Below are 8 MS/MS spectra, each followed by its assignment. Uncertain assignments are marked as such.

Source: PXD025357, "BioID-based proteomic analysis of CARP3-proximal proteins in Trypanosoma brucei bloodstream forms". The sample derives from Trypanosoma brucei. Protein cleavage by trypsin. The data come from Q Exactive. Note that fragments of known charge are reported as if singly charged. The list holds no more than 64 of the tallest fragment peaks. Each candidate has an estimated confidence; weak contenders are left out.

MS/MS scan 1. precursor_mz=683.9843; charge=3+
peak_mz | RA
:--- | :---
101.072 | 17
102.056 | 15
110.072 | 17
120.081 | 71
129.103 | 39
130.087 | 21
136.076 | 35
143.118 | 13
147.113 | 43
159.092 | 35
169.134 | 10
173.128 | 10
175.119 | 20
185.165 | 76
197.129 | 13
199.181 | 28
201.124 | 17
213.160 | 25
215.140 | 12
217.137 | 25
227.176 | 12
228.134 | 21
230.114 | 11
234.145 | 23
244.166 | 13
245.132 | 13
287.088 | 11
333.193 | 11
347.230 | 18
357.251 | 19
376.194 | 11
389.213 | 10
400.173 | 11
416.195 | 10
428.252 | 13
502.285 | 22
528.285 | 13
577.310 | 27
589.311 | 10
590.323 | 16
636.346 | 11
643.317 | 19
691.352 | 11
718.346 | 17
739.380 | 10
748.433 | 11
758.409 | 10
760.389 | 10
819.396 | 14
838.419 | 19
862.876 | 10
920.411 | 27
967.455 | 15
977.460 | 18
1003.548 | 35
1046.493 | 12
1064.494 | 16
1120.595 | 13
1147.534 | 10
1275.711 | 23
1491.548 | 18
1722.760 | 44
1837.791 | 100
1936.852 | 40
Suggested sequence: IVDGWDEMDRELEDLSK
Match probability: 90%
Mass error: -2.4 ppm
Fragment ions:
- 1837.791: y15
- 185.165: a2
- 1722.760: y14
- 147.113: y1
- 1936.852: y16
- 129.103: y1-H2O
- 159.092: imm(W)
- 213.160: b2
- 234.145: y2
- 130.087: y1-NH3
- 347.230: y3
- 102.056: imm(E)

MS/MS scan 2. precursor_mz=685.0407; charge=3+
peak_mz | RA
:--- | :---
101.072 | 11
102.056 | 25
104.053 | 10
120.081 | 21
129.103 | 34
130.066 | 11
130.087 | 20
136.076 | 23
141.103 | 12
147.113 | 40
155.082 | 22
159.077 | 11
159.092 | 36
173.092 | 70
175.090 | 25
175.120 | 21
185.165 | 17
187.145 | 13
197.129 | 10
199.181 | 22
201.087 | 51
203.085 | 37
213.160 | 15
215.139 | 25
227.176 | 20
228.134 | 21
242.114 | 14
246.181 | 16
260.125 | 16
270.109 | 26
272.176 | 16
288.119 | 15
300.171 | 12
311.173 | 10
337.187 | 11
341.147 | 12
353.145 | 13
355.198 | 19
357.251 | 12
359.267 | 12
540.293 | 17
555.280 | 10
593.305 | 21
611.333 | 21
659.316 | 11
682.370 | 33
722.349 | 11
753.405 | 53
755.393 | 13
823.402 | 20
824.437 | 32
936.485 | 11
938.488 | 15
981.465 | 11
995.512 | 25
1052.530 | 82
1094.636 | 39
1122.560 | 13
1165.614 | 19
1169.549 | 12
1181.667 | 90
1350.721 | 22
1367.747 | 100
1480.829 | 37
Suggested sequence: AESATLLWSGSGNHLAVLVK
Match probability: 90%
Mass error: -0.1 ppm
Fragment ions:
- 1367.747: y13
- 1181.667: y12
- 173.092: a2
- 201.087: b2
- 147.113: y1
- 1094.636: y11
- 1480.829: y14
- 159.092: imm(W)
- 129.103: y1-H2O
- 270.109: b3-H2O
- 102.056: imm(E)
- 1350.721: y13-NH3
- 130.087: y1-NH3
- 246.181: y2
- 260.125: a3
- 288.119: b3
- 359.267: y3
- 341.147: b4-H2O
- 555.280: b6-H2O

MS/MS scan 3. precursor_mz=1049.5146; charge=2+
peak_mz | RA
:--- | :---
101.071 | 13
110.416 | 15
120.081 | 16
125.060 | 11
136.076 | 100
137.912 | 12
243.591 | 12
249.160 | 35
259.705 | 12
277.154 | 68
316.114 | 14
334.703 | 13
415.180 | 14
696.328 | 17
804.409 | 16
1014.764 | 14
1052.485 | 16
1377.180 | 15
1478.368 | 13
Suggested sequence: YIVDAEILEDIQGTDEFK
Match probability: 60%
Fragment ions:
- 136.076: imm(Y)
- 277.154: b2
- 249.160: a2
- 696.328: y6
- 1052.485: y9
- 120.081: imm(F)
- 804.409: b7
- 316.114: int. DAE
- 415.180: int. VDAE
- 101.071: imm(Q)

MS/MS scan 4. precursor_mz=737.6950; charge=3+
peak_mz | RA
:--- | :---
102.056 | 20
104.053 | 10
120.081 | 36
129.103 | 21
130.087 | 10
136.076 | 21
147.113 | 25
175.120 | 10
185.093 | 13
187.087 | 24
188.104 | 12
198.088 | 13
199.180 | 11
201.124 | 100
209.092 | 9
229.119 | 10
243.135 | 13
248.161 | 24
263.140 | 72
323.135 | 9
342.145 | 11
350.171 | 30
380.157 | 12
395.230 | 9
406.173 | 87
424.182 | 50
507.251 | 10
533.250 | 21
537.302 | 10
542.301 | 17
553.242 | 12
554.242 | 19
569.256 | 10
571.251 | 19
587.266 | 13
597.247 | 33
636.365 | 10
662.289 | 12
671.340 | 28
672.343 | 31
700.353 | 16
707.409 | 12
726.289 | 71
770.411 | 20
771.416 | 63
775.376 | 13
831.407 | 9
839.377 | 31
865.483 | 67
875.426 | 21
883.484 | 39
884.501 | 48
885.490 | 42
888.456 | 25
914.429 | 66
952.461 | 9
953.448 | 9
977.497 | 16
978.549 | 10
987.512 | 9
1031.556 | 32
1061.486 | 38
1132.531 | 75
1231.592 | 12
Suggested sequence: DIPDSSSLLMTVLLESGM[+15.9949]MR
Match probability: 50%
Competing matches: DIPDSSSLLMTVLLESGMM[+15.9949]R (40%)
These differ only in where the modification sits.
Fragment ions (first sequence):
- 201.124: a2
- 726.289: y6
- 597.247: y5
- 839.377: y7
- 888.456: y8-CH4SO
- 533.250: y5-CH4SO
- 102.056: imm(E)
- 775.376: y7-CH4SO
- 662.289: y6-CH4SO
- 104.053: imm(M)
- 175.120: y1
- 229.119: b2
- 952.461: y8

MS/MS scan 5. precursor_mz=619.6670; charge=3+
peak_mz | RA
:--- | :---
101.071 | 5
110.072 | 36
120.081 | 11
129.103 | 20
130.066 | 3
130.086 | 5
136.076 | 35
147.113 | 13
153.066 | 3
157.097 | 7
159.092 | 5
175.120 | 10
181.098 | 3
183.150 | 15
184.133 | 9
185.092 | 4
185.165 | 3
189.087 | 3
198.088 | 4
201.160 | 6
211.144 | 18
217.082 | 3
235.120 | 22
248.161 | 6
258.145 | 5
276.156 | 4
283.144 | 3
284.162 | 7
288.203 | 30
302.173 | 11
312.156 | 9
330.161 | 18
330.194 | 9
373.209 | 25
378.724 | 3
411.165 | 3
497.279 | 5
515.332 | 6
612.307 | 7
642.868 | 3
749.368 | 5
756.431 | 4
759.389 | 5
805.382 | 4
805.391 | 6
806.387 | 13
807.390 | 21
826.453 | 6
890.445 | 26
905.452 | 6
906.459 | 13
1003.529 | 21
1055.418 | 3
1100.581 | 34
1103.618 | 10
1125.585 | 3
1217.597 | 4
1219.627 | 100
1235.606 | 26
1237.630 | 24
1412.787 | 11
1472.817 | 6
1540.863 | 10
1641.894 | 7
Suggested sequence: GSATQQQILIREEDIR
Match probability: 90%
Mass error: +2.1 ppm
Fragment ions:
- 288.203: y2
- 1412.787: y11
- 175.120: y1
- 1641.894: y13
- 101.071: imm(Q)
- 198.088: b3-H2O
- 642.868: y10²⁺

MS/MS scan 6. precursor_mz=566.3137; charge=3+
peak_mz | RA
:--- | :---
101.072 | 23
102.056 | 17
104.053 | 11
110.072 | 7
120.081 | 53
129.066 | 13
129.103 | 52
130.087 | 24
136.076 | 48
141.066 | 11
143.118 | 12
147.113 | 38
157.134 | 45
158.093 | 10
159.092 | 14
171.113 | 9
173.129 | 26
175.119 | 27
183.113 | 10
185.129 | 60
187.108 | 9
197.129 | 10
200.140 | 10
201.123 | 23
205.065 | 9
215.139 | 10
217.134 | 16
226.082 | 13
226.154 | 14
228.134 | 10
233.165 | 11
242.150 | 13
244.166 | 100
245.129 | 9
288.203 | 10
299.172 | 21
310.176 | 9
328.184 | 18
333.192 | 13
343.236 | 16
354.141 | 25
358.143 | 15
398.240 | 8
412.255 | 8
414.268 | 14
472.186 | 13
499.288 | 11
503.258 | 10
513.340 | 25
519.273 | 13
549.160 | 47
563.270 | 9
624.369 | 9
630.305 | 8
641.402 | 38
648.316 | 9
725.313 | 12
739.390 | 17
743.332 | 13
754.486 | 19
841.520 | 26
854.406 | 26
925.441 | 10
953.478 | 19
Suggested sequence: LASPMENLSIQVAVPK
Match probability: 99%
Mass error: -2.2 ppm
Fragment ions:
- 244.166: y2
- 185.129: b2
- 129.103: y1-H2O
- 157.134: a2
- 641.402: y6
- 147.113: y1
- 841.520: y8
- 513.340: y5
- 130.087: y1-NH3
- 101.072: imm(Q)
- 299.172: int. QVA
- 754.486: y7
- 102.056: imm(E)
- 343.236: y3
- 358.143: int. PME
- 226.154: y2-H2O
- 414.268: y4
- 472.186: int. PMEN
- 743.332: b7
- 104.053: imm(M)
- 925.441: b9-H2O
- 624.369: y6-NH3
- 412.255: y8-H2O²⁺
- 398.240: int. QVAV

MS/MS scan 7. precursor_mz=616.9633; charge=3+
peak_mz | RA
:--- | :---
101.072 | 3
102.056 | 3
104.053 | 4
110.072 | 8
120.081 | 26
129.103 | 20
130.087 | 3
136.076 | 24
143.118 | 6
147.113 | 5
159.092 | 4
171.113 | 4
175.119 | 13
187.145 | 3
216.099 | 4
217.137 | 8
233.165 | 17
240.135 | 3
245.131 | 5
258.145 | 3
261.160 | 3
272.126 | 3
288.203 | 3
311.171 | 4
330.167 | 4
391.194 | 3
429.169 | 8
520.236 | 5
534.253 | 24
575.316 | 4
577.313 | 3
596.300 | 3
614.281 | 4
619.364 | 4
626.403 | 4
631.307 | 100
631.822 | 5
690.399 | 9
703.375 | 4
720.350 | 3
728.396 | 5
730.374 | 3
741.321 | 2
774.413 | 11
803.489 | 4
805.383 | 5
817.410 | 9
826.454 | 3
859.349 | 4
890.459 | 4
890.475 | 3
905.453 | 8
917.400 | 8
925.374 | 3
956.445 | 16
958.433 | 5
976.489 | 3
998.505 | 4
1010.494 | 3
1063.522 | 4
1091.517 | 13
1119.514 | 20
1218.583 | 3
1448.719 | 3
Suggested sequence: FLKEHGEDYVPPMMR
Match probability: 90%
Mass error: -1.0 ppm
Fragment ions:
- 631.307: y5
- 120.081: imm(F)
- 534.253: y4
- 136.076: imm(Y)
- 1119.514: b9
- 233.165: a2
- 956.445: b8
- 1091.517: a9
- 175.119: y1
- 110.072: imm(H)
- 614.281: y5-NH3
- 104.053: imm(M)
- 730.374: y6
- 240.135: int. KE-H2O
- 1218.583: b10
- 261.160: b2
- 102.056: imm(E)
- 258.145: int. KE

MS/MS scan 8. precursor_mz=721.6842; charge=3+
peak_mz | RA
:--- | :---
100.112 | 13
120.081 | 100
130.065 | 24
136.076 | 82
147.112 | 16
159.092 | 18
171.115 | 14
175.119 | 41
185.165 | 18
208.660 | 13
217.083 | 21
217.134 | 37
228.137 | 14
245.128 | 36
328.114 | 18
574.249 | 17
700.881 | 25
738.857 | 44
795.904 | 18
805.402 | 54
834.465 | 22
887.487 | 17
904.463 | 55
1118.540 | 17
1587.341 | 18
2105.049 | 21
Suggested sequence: DDPFVISEAADVVTHAASYR
Match probability: 90%
Mass error: +1.3 ppm
Fragment ions:
- 120.081: imm(F)
- 136.076: imm(Y)
- 904.463: y8
- 805.402: y7
- 738.857: y14²⁺
- 175.119: y1
- 217.134: int. PF-CO
- 245.128: int. PF
- 217.083: int. SE
- 328.114: b3
- 574.249: b5